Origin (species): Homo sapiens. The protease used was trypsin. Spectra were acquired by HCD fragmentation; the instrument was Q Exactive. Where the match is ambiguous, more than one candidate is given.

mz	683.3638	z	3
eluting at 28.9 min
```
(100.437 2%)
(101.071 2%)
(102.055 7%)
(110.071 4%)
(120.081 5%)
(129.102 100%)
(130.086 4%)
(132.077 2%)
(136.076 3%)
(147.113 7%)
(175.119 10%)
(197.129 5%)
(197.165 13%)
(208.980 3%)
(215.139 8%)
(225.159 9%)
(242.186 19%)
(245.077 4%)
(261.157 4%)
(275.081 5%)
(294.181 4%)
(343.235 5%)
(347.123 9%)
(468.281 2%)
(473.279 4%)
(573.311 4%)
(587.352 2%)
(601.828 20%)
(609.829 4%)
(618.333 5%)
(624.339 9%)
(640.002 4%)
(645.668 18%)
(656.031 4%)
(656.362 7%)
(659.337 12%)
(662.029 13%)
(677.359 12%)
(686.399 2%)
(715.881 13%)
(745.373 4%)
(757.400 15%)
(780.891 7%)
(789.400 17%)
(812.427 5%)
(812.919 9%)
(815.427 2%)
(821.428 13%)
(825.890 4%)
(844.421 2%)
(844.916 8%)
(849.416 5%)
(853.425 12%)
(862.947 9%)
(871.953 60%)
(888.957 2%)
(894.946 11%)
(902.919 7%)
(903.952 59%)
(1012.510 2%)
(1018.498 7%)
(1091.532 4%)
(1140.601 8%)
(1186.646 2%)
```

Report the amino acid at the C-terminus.
Arginine, i.e. R.

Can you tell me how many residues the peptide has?
A total of 17 residues.

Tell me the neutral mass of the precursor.
2047.070 Da, i.e. (m/z − 1.00728) × 3.

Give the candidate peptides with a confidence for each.
1. LKTQM(+15.99)LDQEELLASTRR (0.99)

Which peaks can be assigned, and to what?
y15-CH4SO^2 at 871.953, y15^2 at 903.952, y10^2 at 601.828, b2 at 242.186, y16^3 at 645.668, y13^2 at 789.400, y13-CH4SO^2 at 757.400, y14-CH4SO^2 at 821.428, y12^2 at 715.881, p-CH4SO^3 at 662.029, y14^2 at 853.425, y11^2 at 659.337, p-H2O^3 at 677.359, y15-H2O^2 at 894.946, y1 at 175.119, b2-NH3 at 225.159, y14-NH3^2 at 844.916, E immonium at 102.055, y13-NH3^2 at 780.891, b3 at 343.235, b5 at 618.333, y8^2 at 473.279, y5-NH3 at 573.311, Q immonium at 101.071, y6-NH3 at 686.399, y14-H2O^2 at 844.421